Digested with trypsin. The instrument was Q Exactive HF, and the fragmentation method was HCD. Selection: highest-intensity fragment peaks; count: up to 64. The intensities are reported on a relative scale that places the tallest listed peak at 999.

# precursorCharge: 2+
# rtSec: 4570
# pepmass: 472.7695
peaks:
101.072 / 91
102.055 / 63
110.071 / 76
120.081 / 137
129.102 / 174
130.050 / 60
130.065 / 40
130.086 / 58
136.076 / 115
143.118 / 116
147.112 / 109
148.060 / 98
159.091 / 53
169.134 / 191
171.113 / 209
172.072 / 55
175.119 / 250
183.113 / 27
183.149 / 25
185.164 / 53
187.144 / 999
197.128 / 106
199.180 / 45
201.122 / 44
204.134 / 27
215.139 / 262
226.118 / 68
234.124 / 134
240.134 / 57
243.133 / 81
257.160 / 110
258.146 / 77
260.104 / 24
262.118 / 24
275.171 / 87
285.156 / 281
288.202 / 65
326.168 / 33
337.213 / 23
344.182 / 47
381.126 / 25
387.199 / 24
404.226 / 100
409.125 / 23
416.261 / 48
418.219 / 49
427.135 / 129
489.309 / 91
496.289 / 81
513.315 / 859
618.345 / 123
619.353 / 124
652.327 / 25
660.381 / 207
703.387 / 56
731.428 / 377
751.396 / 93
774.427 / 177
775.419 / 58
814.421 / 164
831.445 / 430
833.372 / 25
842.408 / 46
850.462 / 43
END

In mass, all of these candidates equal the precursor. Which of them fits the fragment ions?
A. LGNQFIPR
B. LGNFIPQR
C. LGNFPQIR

It's C: LGNFPQIR.

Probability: 99%
Annotation:
y4+: 513.315
y7+: 831.445
b3+: 285.156
y1+: 175.119
b2+: 171.113
y5+: 660.381
y6+: 774.427
y7-NH3+: 814.421
F immonium: 120.081
a2+: 143.118
y4++: 257.160
Q immonium: 101.072
y4-NH3+: 496.289
y2+: 288.202
y3+: 416.261